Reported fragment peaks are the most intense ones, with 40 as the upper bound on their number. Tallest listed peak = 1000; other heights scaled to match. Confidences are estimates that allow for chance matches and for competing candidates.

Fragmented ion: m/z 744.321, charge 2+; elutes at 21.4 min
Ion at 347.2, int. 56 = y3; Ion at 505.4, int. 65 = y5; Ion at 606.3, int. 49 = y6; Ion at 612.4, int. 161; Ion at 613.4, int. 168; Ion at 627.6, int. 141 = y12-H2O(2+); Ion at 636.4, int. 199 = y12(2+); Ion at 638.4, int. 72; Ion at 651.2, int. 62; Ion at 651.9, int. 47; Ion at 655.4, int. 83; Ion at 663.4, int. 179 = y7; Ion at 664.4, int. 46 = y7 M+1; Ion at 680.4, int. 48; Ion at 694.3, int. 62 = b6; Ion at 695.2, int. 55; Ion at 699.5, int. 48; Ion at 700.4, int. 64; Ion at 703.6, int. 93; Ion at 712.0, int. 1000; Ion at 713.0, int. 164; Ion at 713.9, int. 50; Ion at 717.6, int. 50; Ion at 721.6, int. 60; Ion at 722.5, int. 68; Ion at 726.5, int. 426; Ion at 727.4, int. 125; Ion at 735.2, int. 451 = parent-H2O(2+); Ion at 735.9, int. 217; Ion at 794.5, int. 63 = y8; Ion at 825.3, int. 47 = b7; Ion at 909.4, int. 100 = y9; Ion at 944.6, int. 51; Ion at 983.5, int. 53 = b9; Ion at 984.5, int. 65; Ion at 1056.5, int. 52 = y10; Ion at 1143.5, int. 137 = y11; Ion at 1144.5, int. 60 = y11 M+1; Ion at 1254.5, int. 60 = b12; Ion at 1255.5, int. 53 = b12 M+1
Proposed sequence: SEQSM[Oxidation]DMGTSALSK - confident
Elemental formula: C57H98N16O26S2
Share of listed intensity explained: 37%
Cleavages seen: 10 of 13
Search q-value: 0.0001
Measured neutral mass: 1486.627 Da

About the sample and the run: Recorded for this sample: run type: standard; material: synthetic tryptic peptide pool. Acquisition details: instrument Orbitrap Fusion ETD, fragmentation CID. Expect fragment mass errors of up to 0.5 m/z. The peptides are synthetic standards.